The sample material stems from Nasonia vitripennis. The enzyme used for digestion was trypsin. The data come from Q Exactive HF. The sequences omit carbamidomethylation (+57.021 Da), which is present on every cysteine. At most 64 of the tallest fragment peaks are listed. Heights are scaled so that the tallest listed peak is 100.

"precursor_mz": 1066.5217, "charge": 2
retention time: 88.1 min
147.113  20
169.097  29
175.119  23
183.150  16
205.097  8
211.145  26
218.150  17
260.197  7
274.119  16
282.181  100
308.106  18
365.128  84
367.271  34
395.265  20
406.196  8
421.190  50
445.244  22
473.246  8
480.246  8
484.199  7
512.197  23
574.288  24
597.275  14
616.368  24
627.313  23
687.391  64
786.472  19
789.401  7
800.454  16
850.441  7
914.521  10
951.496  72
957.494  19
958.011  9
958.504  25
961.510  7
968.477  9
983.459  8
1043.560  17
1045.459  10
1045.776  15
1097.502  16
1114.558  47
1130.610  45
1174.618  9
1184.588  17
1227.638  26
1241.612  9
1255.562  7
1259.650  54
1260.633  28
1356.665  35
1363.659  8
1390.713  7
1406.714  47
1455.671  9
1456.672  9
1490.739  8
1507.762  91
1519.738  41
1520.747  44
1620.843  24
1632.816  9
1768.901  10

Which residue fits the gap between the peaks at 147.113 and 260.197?
The step is 113.084; leucine or isoleucine (L/I) has residue mass 113.084 and matches it.

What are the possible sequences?
GFCFITFESEQVANELLK (confident)

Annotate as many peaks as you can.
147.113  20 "y1"
169.097  29 "unassigned"
175.119  23 "unassigned"
183.150  16 "unassigned"
205.097  8 "b2"
211.145  26 "unassigned"
218.150  17 "unassigned"
260.197  7 "y2"
274.119  16 "unassigned"
282.181  100 "unassigned"
308.106  18 "unassigned"
365.128  84 "b3"
367.271  34 "unassigned"
395.265  20 "unassigned"
406.196  8 "unassigned"
421.190  50 "int CFI"
445.244  22 "unassigned"
473.246  8 "unassigned"
480.246  8 "unassigned"
484.199  7 "a4"
512.197  23 "b4"
574.288  24 "unassigned"
597.275  14 "unassigned"
616.368  24 "y5"
627.313  23 "unassigned"
687.391  64 "unassigned"
786.472  19 "y7"
789.401  7 "unassigned"
800.454  16 "unassigned"
850.441  7 "unassigned"
914.521  10 "y8"
951.496  72 "unassigned"
957.494  19 "unassigned"
958.011  9 "unassigned"
958.504  25 "unassigned"
961.510  7 "unassigned"
968.477  9 "unassigned"
983.459  8 "unassigned"
1043.560  17 "unassigned"
1045.459  10 "unassigned"
1045.776  15 "unassigned"
1097.502  16 "unassigned"
1114.558  47 "unassigned"
1130.610  45 "y10"
1174.618  9 "unassigned"
1184.588  17 "unassigned"
1227.638  26 "unassigned"
1241.612  9 "unassigned"
1255.562  7 "unassigned"
1259.650  54 "y11"
1260.633  28 "unassigned"
1356.665  35 "unassigned"
1363.659  8 "unassigned"
1390.713  7 "unassigned"
1406.714  47 "y12"
1455.671  9 "unassigned"
1456.672  9 "unassigned"
1490.739  8 "y13-NH3"
1507.762  91 "y13"
1519.738  41 "unassigned"
1520.747  44 "unassigned"
1620.843  24 "y14"
1632.816  9 "unassigned"
1768.901  10 "unassigned"

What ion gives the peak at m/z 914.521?
The ion observed at m/z 914.521 is y8. It represents the last 8 residues (QVANELLK), charge 1+.

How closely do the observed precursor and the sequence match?
Calculated m/z 1066.5221 implies an error of -0.3 ppm.

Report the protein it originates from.
RRM domain-containing protein (100120768, A0A7M7LRB5), residues 178 to 195.

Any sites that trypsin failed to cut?
No, none.